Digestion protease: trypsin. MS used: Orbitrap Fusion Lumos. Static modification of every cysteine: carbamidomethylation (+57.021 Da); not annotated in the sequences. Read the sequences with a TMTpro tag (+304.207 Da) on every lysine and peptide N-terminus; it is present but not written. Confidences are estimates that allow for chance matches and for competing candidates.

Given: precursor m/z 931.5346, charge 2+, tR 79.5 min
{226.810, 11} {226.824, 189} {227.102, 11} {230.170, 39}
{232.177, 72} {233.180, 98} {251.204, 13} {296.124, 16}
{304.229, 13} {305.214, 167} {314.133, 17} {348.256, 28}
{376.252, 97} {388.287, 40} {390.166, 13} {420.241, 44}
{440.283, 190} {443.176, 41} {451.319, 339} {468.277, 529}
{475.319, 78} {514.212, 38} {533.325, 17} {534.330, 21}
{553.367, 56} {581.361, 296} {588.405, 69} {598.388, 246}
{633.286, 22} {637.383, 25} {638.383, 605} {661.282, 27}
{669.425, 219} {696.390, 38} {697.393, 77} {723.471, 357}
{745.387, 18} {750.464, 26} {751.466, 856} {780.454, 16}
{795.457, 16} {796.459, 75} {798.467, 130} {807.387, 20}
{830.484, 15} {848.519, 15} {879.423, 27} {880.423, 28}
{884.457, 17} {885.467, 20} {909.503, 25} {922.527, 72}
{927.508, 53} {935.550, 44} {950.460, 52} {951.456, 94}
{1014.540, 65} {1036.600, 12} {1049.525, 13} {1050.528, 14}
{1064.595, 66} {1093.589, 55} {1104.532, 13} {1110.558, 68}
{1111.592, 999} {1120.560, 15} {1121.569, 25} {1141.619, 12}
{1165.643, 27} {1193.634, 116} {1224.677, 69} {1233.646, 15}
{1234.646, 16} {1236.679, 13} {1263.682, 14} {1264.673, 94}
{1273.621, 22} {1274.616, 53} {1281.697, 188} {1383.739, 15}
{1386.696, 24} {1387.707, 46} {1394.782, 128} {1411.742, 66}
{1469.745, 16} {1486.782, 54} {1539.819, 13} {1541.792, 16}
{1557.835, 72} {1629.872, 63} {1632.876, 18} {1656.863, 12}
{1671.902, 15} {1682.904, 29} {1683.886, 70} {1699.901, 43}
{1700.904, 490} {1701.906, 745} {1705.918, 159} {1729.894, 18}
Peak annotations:
ion	m/z
internal PSE-18	296.124
intact tag	305.214
internal PSE	314.133
a1	440.283
internal PSEE	443.176
y1	451.319
b1	468.277
internal PSEEA	514.212
a2	553.367
b2	581.361
y2	598.388
b3	638.383
internal PSEEAF	661.282
y3	669.425
a4	723.471
b4	751.466
y4-18	780.454
y4	798.467
b5	848.519
y5-18	909.503
parent-18(2+)	922.527
y5	927.508
b6	935.550
y6	1014.540
a7	1036.600
b7	1064.595
y7-18	1093.589
y7	1111.592
a8	1165.643
b8	1193.634
y8	1224.677
a9	1236.679
y9-18	1263.682
b9	1264.673
y9	1281.697
a10	1383.739
y10	1394.782
b10	1411.742
Peptide candidates: {"YLGLPSEEAFK": "99%"}
Monoisotopic mass: 1861.0482 Da
Share of listed intensity explained: 64%
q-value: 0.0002
Measured neutral mass: 1861.055 Da
Residues the ladder does not order: none